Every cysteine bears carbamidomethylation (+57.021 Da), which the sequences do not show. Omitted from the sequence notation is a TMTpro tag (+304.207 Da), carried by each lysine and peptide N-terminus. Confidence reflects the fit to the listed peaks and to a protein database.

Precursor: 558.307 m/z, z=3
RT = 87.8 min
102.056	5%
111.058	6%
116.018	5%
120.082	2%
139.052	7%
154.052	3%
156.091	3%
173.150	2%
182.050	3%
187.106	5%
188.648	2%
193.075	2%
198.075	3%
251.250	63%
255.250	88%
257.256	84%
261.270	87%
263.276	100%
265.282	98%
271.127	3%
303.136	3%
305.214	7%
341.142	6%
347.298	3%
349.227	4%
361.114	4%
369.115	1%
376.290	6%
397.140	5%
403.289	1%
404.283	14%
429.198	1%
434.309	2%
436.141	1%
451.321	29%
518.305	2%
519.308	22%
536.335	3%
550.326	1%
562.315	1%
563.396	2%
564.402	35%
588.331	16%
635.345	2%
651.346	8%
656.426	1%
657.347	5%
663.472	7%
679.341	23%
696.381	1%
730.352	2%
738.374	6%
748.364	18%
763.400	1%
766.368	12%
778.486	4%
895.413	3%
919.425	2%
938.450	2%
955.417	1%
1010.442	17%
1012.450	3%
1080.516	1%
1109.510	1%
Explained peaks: 451.32 is y1, 564.40 is y2, 663.47 is y3, 404.28 is b1, 519.31 is b2, 679.34 is b3, 766.37 is b4, 895.41 is b5, 1010.44 is b6, 1109.51 is b7, 748.36 is b4-H2O, 376.29 is a1, 651.35 is a3, 738.37 is a4, 102.06 is imm. E, 305.21 is cleaved tag
Top hit: VDCSEDVIK
Assignment confidence: very strong
Share of listed intensity explained: 25% | Cleavages seen: 8 of 8

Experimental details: Material from Cricetulus griseus was analysed. Conditions of this sample: run type: fraction series; strain: CHO-K1 GS; material: cells; extract: tryptic peptides, high pH reversed-phase fraction; fraction: fraction 1. The protein sample was treated with trypsin for digestion. Instrument used: timsTOF Pro.